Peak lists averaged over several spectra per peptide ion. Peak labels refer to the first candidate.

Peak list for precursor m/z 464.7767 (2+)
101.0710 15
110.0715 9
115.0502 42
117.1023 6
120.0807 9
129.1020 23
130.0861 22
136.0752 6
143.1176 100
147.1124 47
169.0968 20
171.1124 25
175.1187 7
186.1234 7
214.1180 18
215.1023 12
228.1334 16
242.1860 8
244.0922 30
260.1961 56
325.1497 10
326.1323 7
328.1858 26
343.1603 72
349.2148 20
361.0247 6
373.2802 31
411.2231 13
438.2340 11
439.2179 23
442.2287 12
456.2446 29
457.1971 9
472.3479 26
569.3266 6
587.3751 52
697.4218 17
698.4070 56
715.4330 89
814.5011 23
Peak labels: 147.1124 [y1 +K]; 260.1961 [y2 +L]; 373.2802 [y3 +I]; 472.3479 [y4 +V]; 587.3751 [y5 +D]; 715.4330 [y6 +Q]; 814.5011 [y7 +V]; 115.0502 [b1 +[Carbamyl]-A]; 214.1180 [b2 +V]; 129.1020 [y1-H2O]; 130.0861 [y1-NH3]; 242.1860 [y2-H2O]; 697.4218 [y6-H2O]; 698.4070 [y6-NH3]; 349.2148 [y6-H2O²⁺]; 325.1497 [b3-NH3]; 186.1234 [a2]; 215.1023 [int DV]; 228.1334 [int VQ]; 244.0922 [int QD]; 328.1858 [int DVI]; 343.1603 [int VQD]; 442.2287 [int VQDV]; 456.2446 [int QDVI]; 101.0710 [Q immonium]
Shortlist:
#1 [Carbamyl]-AVQDVILK 99%
PTMs: carbamylation on the N-terminus | Monoisotopic mass: 927.5389 Da | Protein match: Bifunctional aldehyde-alcohol dehydrogenase AdhE (adhE, P0A9Q7) | Protein positions: 281-288 | Protein's organism: Escherichia coli | Order not shown by the fragments: none

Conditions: This one is from Escherichia coli. The fragments were produced by HCD.